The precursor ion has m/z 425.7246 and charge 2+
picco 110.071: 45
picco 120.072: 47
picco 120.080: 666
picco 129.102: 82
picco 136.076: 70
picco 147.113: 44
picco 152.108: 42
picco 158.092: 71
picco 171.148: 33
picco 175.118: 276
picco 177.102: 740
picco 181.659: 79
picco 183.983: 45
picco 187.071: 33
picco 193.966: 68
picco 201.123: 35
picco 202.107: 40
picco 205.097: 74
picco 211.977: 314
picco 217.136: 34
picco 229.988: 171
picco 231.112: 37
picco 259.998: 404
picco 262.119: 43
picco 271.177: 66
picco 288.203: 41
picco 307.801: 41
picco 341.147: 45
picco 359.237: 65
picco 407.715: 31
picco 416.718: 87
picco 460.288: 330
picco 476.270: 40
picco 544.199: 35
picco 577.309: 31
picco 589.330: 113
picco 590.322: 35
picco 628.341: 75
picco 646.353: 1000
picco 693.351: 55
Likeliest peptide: GFGETALR (99%)
Modified residues: none
Formula: C37H59N11O12
Monoisotopic mass: 849.4345 Da
Error: +0.2 ppm
Intensity explained: 66%
Bond coverage: 6 of 7
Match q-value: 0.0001
From protein: Polyketide synthetase MbtD (Polyketide synthase) (mbtD, P71719)
Organism: Mycobacterium tuberculosis
Observed mass: 849.435 Da
Residues the ladder does not order: G1-F2
Interpreted peaks: y1 at 175.118, y2 at 288.203, y3 at 359.237, y4 at 460.288, y5 at 589.330, y6 at 646.353, b2 at 205.097, b3 at 262.119, y1-NH3 at 158.092, y2-NH3 at 271.177, y6-H2O at 628.341, a2 at 177.102, parent-H2O^2 at 416.718, internal GE at 187.071, F immonium at 120.080

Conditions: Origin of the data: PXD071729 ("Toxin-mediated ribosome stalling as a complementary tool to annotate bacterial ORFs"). Biological source: Mycobacterium tuberculosis H37Rv. The sample was digested using trypsin. MS used: Orbitrap Eclipse.